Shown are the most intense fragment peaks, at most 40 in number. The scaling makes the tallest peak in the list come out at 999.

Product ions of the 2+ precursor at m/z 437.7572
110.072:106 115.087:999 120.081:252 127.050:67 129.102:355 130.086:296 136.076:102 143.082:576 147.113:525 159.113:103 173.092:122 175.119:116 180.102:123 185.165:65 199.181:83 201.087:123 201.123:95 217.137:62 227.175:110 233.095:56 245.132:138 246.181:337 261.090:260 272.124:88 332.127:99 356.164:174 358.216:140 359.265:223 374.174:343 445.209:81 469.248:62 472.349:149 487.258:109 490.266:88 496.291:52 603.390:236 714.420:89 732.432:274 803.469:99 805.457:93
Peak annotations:
a2 115.09
b2 143.08
y1 147.11
y1-18 129.10
int(EML) 374.17
y2 246.18
y1-17 130.09
y6 732.43
int(EM) 261.09
y5 603.39
y3 359.27
int(EML-18) 356.16
y4 472.35
int(MLL) 358.22
int(ML) 245.13
int(AE) 201.09
int(AE-28) 173.09
int(LL) 227.18
int(EMLL) 487.26
int(AEM) 332.13
y7 803.47
y6-18 714.42
b3 272.12
int(LL-28) 199.18
int(AEML) 445.21
int(ML-28) 217.14
int(EM-28) 233.10
Sequence: AAEMLLVK
Certainty: very strong, 99%
Formula: C39H71N9O11S
Calculated monoisotopic mass: 873.4994 Da
Error: +0.5 ppm
Explained intensity: 82%
Neutral mass: 873.500 Da

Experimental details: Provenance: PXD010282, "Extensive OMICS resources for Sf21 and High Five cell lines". Species listed for the study: Spodoptera frugiperda and Trichoplusia ni. The sample: strain: Sf21; material: cells; extract: tryptic peptides, high pH reversed-phase prefractionated; method: MaxQuant Andromeda peak list, HCD FTMS. The digestion used trypsin. Where isotope peaks gave a fragment's charge, it was converted to its singly charged m/z.